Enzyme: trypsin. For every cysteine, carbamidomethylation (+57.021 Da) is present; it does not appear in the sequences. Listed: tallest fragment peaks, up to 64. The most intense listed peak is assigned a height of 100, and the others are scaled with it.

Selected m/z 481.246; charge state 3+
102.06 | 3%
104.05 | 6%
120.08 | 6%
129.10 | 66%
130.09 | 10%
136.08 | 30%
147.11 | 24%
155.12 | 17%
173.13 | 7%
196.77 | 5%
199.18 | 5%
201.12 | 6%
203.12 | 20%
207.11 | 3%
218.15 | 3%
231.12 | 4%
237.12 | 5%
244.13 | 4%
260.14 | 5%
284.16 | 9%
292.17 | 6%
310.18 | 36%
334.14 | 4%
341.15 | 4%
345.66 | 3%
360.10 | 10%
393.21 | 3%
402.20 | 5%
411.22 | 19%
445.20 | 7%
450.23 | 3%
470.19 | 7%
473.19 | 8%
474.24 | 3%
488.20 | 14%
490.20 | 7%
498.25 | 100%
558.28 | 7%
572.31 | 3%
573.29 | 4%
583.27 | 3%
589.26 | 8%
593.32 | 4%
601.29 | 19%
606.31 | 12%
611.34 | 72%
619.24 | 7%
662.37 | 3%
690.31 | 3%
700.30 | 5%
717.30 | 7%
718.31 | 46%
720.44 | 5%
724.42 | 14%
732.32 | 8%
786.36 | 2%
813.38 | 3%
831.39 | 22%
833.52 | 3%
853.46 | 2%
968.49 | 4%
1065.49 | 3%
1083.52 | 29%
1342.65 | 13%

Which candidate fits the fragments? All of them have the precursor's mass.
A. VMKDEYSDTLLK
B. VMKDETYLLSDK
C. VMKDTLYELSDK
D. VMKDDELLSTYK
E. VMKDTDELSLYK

Option D.

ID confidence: 0.99
Fragment matches: 147.11 [y1 +K], 310.18 [y2 +Y], 411.22 [y3 +T], 498.25 [y4 +S], 611.34 [y5 +L], 724.42 [y6 +L], 853.46 [y7 +E], 968.49 [y8 +D], 1083.52 [y9 +D], 606.31 [y10(2+) +K], 1342.65 [y11 +M], 231.12 [b2 +VM], 474.24 [b4 +KD], 589.26 [b5 +D], 718.31 [b6 +E], 831.39 [b7 +L], 129.10 [y1-H2O], 130.09 [y1-NH3], 292.17 [y2-H2O], 593.32 [y5-H2O], 700.30 [b6-H2O], 813.38 [b7-H2O], 203.12 [a2], 690.31 [a6], 173.13 [int. LS-CO], 201.12 [int. LS], 244.13 [int. KD], 260.14 [int. MK], 360.10 [int. DDE], 473.19 [int. DDEL], 488.20 [int. KDDE], 490.20 [int. MKDD], 102.06 [E immonium], 104.05 [M immonium], 136.08 [Y immonium]